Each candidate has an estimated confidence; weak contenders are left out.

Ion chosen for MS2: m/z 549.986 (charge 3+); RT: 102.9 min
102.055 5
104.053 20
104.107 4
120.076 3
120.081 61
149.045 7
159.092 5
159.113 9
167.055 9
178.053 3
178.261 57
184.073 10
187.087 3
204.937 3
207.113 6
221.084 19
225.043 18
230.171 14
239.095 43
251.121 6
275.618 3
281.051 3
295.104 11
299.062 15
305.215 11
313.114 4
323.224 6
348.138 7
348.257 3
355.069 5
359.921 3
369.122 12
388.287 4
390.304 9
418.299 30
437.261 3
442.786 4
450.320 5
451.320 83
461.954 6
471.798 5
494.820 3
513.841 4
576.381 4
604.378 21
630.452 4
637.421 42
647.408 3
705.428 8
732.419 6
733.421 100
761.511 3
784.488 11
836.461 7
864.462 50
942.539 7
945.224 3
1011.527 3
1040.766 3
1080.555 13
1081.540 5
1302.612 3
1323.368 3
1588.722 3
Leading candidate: [TMTpro]-LWEMFSVK[TMTpro]
Estimated probability: 0.98
PTMs: a TMTpro tag on the N-terminus and a TMTpro tag on K8
Monoisotopic mass: 1646.9351 Da
Cleavages seen: 6 of 7
Protein: Potassium channel tetramerisation domain containing 12b (Kctd12b, Q8C7J6)
Taxon: Mus musculus
Peaks accounted for:
102.055  imm(E)
104.053  imm(M)
120.081  imm(F)
159.092  imm(W)
305.215  tag ion
390.304  a1
418.299  b1
451.320  y1
576.381  a2
604.378  b2
637.421  y3
705.428  a3
733.421  b3
784.488  y4
836.461  a4
864.462  b4
1011.527  b5
1080.555  b6-H2O

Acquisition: Species: Mus musculus. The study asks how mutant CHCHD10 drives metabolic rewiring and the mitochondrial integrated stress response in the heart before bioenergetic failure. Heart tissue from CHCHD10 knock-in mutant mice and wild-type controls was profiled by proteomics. The sample: material: heart. Protein cleavage by trypsin. The fragmentation method was HCD, and the measurements were made on Orbitrap Fusion Lumos.